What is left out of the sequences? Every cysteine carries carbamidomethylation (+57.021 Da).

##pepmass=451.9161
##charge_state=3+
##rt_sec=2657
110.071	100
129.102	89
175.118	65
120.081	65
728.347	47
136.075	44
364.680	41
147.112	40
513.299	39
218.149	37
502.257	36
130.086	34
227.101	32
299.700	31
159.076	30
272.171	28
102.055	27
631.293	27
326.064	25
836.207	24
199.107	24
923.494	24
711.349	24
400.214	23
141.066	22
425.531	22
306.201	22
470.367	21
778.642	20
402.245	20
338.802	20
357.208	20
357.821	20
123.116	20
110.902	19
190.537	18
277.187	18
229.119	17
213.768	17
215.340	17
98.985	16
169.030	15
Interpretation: GVKDLLPEETPR
Confidence: 99%
Molecular formula: C59H100N16O20
Calculated mass: 1352.7300 Da
Error: -2.6 ppm
Bond coverage: 7 of 11
Species: Nitrospira moscoviensis
Observed mass: 1352.726 Da
Peaks accounted for:
102.055 immonium E
129.102 a2
175.118 y1
272.171 y2
357.208 int KDL
364.680 y6++
400.214 b4
502.257 y4
513.299 b5
631.293 y5
728.347 y6

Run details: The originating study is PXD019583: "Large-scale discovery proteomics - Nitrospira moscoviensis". The sample analysed here came from Nitrospira moscoviensis. The enzyme used for digestion was trypsin. Recorded on Q Exactive.